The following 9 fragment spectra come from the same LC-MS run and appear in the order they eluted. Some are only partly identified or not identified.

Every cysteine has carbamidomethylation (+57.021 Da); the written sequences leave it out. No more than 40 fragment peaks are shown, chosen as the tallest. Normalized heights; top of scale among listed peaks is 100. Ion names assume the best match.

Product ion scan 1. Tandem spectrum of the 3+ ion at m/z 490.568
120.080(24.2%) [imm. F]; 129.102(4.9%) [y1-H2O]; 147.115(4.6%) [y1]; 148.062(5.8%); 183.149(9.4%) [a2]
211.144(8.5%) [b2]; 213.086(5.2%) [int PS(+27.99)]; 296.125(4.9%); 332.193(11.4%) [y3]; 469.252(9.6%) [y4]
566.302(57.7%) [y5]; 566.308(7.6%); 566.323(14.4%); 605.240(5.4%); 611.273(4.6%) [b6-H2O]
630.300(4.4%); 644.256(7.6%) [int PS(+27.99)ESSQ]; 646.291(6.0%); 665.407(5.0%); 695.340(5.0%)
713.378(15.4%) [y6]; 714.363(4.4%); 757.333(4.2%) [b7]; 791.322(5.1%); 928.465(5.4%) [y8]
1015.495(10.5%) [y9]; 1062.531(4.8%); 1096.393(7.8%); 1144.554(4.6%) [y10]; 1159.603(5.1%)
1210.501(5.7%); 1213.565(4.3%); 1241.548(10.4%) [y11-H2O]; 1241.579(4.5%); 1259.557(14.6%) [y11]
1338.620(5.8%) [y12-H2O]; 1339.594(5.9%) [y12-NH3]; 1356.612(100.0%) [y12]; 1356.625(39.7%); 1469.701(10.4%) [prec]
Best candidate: LPS(+27.99)ESSQFPHGQK (prob. 0.85)
Theoretical neutral mass: 1468.6947 Da
Bond coverage: 10 of 12
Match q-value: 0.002
Order not fixed by the main ion series: S6-Q7, G11-Q12

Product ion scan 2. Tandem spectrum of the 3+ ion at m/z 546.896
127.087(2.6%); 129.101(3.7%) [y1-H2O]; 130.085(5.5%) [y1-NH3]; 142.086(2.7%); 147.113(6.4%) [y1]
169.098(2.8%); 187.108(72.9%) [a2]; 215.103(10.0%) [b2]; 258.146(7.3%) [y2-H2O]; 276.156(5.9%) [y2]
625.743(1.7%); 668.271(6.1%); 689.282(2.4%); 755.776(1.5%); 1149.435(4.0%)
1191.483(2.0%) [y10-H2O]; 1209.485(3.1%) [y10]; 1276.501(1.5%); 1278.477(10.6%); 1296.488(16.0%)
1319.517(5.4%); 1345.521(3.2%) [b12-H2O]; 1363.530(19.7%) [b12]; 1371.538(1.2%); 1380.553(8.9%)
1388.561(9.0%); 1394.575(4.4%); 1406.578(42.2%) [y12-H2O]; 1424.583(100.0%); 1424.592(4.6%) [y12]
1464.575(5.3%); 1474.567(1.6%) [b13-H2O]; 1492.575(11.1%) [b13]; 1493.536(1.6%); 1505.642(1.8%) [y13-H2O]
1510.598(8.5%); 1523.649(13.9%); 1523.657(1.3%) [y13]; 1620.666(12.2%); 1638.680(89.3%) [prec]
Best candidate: DVSQSSIYSQTEEK, carrying a potassium ion in place of a proton (+37.956 Da) at an undetermined site (prob. 0.40)

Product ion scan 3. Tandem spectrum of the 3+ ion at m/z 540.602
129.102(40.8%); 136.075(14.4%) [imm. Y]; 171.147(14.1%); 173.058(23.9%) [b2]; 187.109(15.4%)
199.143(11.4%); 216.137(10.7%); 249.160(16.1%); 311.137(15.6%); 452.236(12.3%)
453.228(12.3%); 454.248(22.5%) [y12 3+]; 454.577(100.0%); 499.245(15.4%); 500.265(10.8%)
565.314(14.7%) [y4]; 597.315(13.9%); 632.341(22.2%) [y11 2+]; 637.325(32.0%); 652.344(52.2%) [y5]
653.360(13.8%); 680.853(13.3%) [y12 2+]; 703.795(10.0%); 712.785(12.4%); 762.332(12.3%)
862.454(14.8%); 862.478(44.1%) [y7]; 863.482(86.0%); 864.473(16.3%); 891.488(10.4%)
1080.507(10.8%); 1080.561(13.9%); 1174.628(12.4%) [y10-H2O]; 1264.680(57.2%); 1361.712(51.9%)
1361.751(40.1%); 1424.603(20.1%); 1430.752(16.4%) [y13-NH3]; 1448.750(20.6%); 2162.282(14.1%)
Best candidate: GDSPAS(+27.99)SKPISINYR (prob. 0.20); or GDSPASS(+27.99)KPISINYR (prob. 0.20)
The peaks do not settle the modification site.

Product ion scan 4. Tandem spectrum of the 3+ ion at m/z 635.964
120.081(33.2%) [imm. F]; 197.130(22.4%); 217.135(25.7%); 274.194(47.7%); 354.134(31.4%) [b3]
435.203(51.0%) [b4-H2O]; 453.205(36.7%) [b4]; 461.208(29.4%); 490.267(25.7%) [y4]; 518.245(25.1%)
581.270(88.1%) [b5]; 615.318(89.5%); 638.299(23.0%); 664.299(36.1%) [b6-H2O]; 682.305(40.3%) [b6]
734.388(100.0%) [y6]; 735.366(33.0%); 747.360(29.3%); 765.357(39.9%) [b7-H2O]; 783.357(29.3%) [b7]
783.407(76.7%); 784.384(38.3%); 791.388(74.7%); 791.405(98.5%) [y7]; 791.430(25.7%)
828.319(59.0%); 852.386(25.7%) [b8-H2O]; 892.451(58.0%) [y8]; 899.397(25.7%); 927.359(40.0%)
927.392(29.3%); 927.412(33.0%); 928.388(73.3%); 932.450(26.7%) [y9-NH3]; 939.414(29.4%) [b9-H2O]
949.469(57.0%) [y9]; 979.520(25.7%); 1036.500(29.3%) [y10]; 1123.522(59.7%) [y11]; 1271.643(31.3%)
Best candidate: (+27.99)-HTSVQTTSSGTGPFTDVR (prob. 0.45); or HTS(+27.99)VQTTSSGTGPFTDVR (prob. 0.30); or HT(+27.99)SVQTTSSGTGPFTDVR (prob. 0.15)
The peaks do not settle the modification site.

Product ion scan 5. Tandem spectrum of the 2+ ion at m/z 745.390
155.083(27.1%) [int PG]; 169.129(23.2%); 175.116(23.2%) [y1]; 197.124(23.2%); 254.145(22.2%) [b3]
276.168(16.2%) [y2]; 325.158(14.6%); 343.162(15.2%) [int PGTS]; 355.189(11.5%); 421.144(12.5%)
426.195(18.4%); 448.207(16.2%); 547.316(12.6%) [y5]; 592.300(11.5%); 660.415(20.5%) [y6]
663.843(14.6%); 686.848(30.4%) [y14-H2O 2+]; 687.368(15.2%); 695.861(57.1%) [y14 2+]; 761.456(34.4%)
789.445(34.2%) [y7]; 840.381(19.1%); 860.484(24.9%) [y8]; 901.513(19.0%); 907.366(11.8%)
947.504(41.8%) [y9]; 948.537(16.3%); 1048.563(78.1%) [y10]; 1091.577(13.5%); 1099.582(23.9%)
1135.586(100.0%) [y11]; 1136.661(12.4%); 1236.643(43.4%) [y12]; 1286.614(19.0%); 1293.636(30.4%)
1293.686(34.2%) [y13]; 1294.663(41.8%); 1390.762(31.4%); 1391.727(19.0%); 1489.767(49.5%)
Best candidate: VPGTSTSAT(+27.99)LTGLTR (prob. 0.85)
Theoretical neutral mass: 1488.7784 Da
Bond coverage: 12 of 14
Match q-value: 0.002
Order not fixed by the main ion series: T11-L13

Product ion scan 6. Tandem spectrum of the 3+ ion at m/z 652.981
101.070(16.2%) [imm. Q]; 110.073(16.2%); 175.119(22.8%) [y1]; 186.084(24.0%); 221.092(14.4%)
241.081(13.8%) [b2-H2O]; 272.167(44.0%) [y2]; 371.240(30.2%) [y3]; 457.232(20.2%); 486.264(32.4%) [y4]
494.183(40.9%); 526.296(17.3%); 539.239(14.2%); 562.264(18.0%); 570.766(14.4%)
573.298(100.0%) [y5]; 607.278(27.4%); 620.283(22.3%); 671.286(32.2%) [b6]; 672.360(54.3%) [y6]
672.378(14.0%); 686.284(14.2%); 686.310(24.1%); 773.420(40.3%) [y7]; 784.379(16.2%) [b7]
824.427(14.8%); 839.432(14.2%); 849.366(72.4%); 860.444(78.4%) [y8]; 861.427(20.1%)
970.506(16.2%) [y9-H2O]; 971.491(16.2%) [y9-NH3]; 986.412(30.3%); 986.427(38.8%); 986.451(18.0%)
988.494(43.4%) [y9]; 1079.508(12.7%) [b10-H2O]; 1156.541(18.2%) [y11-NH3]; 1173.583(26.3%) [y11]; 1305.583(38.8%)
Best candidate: EES(+27.99)PSLIGQQSTVSDVPR (prob. 0.45); or EESPS(+27.99)LIGQQSTVSDVPR (prob. 0.45)
The peaks do not settle the modification site.

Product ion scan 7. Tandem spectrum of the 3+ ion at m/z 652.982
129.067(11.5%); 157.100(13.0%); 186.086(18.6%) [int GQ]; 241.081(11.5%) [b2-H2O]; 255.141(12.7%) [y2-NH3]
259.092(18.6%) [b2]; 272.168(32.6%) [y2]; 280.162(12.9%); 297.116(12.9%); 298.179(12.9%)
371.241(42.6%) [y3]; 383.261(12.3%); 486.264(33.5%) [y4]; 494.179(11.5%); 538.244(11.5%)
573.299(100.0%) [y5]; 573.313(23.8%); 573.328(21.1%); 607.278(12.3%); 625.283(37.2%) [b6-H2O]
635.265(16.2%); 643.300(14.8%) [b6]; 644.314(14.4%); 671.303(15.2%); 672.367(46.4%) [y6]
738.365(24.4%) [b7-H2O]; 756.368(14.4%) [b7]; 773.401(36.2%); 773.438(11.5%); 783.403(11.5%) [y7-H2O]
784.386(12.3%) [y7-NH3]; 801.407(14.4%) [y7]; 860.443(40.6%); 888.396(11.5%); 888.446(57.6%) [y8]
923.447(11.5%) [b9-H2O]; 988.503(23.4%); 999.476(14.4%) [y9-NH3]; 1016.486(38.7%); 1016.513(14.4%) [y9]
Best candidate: EESPSLIGQQST(+27.99)VSDVPR (prob. 0.70); or EESPSLIGQQS(+27.99)TVSDVPR (prob. 0.20)
The peaks do not settle the modification site.

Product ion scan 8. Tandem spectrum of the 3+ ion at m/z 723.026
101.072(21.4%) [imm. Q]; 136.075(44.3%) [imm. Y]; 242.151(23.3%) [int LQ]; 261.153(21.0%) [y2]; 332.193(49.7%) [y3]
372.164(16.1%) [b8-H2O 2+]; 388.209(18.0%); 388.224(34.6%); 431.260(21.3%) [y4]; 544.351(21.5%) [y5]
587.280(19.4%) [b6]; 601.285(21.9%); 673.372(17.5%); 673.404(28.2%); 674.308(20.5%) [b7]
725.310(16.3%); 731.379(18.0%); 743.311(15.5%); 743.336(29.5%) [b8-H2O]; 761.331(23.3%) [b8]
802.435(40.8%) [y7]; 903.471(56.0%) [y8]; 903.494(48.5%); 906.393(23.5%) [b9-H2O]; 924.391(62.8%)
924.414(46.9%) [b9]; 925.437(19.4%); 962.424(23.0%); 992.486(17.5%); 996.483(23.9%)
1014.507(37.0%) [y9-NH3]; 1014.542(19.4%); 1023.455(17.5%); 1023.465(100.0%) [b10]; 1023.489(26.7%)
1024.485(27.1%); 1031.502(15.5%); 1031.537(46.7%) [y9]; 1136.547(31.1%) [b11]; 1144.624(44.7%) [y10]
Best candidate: KQ(+0.98)GGSQSSYVLQTEELVANK (prob. 0.50); or KQGGSQ(+0.98)SSYVLQTEELVANK (prob. 0.45)
The peaks do not settle the modification site.

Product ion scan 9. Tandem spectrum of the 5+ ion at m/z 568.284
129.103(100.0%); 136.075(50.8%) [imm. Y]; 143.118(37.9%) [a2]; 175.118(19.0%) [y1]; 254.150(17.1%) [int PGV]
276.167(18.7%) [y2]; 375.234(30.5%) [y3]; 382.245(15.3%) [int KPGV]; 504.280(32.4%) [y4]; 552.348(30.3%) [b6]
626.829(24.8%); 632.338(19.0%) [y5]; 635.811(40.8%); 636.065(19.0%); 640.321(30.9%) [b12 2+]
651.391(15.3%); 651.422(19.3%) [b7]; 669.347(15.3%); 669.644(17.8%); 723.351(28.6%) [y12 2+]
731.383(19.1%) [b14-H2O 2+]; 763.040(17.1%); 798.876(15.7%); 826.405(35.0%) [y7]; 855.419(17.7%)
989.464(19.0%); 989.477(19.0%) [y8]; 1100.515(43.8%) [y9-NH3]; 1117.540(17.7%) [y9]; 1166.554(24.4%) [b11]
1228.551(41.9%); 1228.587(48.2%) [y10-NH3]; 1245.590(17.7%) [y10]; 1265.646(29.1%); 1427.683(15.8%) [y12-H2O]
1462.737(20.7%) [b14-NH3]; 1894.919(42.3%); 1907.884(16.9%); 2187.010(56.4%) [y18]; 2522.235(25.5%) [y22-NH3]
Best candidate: GLKPGVVYEGQLISIQQYGHQEVTR + a calcium ion in place of two protons (+37.947 Da) (site open) (prob. 0.90)

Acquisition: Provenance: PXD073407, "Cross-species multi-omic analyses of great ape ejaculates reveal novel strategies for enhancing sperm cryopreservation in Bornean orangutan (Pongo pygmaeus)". Species in the dataset: Pan troglodytes and Pongo pygmaeus. Recorded for this sample: material: seminal plasma. The protease used was trypsin. Data were collected on Orbitrap Fusion.